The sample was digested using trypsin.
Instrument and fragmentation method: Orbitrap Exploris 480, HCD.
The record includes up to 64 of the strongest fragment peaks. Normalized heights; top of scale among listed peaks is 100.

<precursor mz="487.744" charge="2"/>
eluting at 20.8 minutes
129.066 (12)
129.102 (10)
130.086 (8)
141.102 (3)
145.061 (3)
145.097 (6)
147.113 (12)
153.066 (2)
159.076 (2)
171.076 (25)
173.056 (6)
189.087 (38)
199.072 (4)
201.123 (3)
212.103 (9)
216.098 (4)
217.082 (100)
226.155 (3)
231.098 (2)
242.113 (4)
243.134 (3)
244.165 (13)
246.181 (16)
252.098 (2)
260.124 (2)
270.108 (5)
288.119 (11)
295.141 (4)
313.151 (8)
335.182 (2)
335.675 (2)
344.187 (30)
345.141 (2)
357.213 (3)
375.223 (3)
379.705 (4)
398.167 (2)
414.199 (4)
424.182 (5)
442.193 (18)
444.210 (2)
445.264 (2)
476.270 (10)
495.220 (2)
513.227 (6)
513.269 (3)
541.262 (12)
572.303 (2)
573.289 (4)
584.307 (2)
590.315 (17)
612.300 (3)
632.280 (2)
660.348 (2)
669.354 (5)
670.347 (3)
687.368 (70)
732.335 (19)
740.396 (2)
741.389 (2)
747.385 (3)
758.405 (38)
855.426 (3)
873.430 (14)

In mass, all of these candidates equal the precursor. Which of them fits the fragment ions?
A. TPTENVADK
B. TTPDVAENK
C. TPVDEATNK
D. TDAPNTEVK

Answer: D
The counts of b and y ions that match are 2 for A, 2 for B, 2 for C and 12 for D.

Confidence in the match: confident, 99%
Annotation:
* 147.113 = y1
* 246.181 = y2
* 375.223 = y3
* 476.270 = y4
* 590.315 = y5
* 687.368 = y6
* 344.187 = y6 2+
* 758.405 = y7
* 379.705 = y7 2+
* 873.430 = y8
* 217.082 = b2
* 288.119 = b3
* 129.102 = y1-H2O
* 130.086 = y1-NH3
* 357.213 = y3-H2O
* 572.303 = y5-H2O
* 573.289 = y5-NH3
* 669.354 = y6-H2O
* 335.182 = y6-H2O 2+
* 335.675 = y6-NH3 2+
* 740.396 = y7-H2O
* 855.426 = y8-H2O
* 199.072 = b2-H2O
* 270.108 = b3-H2O
* 189.087 = a2
* 260.124 = a3
* 212.103 = int(PN)
* 216.098 = int(NT)
* 231.098 = int(TE)
* 295.141 = int(PNT-H2O)
* 313.151 = int(PNT)
* 345.141 = int(NTE)
* 398.167 = int(DAPN)
* 442.193 = int(PNTE)
* 444.210 = int(NTEV)
* 541.262 = int(PNTEV)